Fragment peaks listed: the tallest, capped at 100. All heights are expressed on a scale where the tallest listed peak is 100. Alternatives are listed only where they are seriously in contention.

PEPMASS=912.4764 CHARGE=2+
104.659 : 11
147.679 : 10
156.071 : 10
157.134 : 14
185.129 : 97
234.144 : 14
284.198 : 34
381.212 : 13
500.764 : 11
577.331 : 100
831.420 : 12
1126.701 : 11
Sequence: IAVVDETNELYPVFSK, 0.90
Modified residues: none
Formula: C84H130N18O27
Theoretical neutral mass: 1822.9353 Da
Precursor error: +1.6 ppm
Explained intensity: 81%
Backbone bonds with an ion: 5 of 15
Source protein: Uncharacterized protein YhaP (yhaP, O07523)
Species: Bacillus subtilis
Precursor neutral mass: 1822.938 Da
Peak identities: y2 234.144, y3 381.212, y5 577.331, b2 185.129, b3 284.198, a2 157.134

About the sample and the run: Sample species: Bacillus subtilis subsp. subtilis str. 168. Conditions of this sample: strain: 168. Enzymatic digestion was performed using trypsin. These spectra were measured on Q Exactive.